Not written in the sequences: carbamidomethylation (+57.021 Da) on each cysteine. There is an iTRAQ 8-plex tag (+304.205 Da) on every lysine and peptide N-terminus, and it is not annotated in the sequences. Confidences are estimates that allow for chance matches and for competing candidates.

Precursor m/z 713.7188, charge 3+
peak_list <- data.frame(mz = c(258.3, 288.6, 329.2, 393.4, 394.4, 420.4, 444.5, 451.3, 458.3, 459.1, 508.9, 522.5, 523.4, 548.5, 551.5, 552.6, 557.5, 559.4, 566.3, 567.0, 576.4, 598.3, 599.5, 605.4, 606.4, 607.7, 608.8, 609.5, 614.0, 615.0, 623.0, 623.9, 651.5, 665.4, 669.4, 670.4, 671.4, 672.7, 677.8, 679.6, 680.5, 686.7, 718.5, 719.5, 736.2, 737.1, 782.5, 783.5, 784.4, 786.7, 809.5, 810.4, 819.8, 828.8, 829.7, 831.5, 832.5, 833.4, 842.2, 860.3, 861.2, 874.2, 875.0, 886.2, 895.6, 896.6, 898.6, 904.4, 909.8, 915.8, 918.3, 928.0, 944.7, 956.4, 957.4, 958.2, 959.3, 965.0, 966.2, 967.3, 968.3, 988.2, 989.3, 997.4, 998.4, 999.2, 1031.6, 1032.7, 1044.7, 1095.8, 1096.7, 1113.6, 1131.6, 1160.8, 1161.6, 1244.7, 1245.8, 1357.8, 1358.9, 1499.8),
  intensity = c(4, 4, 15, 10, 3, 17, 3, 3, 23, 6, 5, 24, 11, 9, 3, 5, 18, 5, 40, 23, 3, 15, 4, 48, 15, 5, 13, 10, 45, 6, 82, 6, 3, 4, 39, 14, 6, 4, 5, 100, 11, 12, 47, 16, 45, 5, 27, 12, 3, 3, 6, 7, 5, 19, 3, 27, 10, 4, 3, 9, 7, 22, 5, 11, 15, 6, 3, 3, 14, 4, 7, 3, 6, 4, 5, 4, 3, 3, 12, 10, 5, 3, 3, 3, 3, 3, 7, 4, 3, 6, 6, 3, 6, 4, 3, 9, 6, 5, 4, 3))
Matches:
1) DRPIEESLLLFEAM(+15.99)R, 99%
Mass error: -0.1 ppm; Cleavages seen: 12 of 14; Order not shown by the fragments: P3-I4, M14-R15
Peak labels: 393.4 (y3) | 394.4 (y3 13C) | 420.4 (b1) | 458.3 (b5++) | 548.5 (a2 or y9++) | 557.5 (b7-H2O++) | 559.4 (b2-NH3) | 566.3 (b7++) | 576.4 (b2) | 614.0 (b8-H2O++) | 623.0 (b8++) | 651.5 (y5-H2O) | 669.4 (y5) | 670.4 (y5 13C) | 679.6 (b9++) | 736.2 (b10++) | 782.5 (y6) | 783.5 (y6 13C) | 786.7 (b4) | 809.5 (b11++) | 874.2 (b12++) | 895.6 (y7) | 896.6 (y7 13C) | 898.6 (b5-NH3) | 909.8 (b13++) | 1044.7 (b6) | 1095.8 (y9) | 1131.6 (b7) | 1244.7 (b8) | 1245.8 (b8 13C) | 1357.8 (b9) | 1358.9 (b9 13C)

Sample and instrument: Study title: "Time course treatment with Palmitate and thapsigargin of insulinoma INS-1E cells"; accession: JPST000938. The sample material stems from Rattus rattus. Conditions of this sample: material: INS-1E insulinoma cells; strain: INS-1E. enzyme=trypsin. These are CID spectra acquired on LTQ Orbitrap Velos. Expect fragment mass errors of up to 0.5 m/z.